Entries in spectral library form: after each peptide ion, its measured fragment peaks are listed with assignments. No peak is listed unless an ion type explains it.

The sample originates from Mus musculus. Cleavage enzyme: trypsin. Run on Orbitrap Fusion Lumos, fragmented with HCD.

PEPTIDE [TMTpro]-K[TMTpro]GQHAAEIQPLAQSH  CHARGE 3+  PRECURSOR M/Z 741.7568
786.4626 <999> (b9 2+)
665.8912 <779> (b7 2+)
156.0769 <628> (y1)
722.4337 <488> (b8 2+)
243.1092 <455> (y2)
530.3323 <277> (b4 2+)
565.8506 <264> (b5 2+)
601.3697 <252> (b6 2+)
110.0715 <231> (immonium H)
652.3417 <229> (y6)
225.0985 <180> (y2-H2O)
891.5309 <159> (b11 2+)
442.2048 <158> (y4)
354.1413 <122> (y3-NH3)
211.1445 <109> (internal PL)
282.1814 <97> (internal PLA)
353.1576 <96> (y3-H2O)
183.1493 <89> (internal PL-CO)
461.8031 <86> (b3 2+)
410.2411 <85> (internal QPLA)
371.1681 <83> (y3)
834.9888 <77> (b10 2+)
Estimated confidence: high, 99%

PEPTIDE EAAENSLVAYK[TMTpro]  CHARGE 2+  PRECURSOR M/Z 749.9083
685.4205 <999> (y3)
451.3199 <569> (y1)
784.4890 <558> (y4)
614.3835 <536> (y2)
201.0870 <284> (b2)
272.1242 <127> (b3)
897.5731 <117> (y5)
984.6010 <101> (y6)
244.0928 <93> (internal EN)
584.2336 <93> (b6-H2O)
305.2142 <92> (whole tag)
313.1150 <87> (internal ENS-H2O)
315.1295 <86> (internal AEN)
315.1656 <76> (internal NSL)
173.0921 <75> (a2)
254.1133 <61> (b3-H2O)
297.1554 <54> (internal NSL-H2O)
202.0816 <53> (internal NS)
102.0546 <51> (a1)
226.0820 <47> (internal EN-H2O)
585.2173 <45> (b6-NH3)
1098.6475 <45> (y7)
331.1243 <43> (internal ENS)
402.1629 <38> (internal AENS)
401.1660 <37> (b4)
Estimated confidence: high, 99%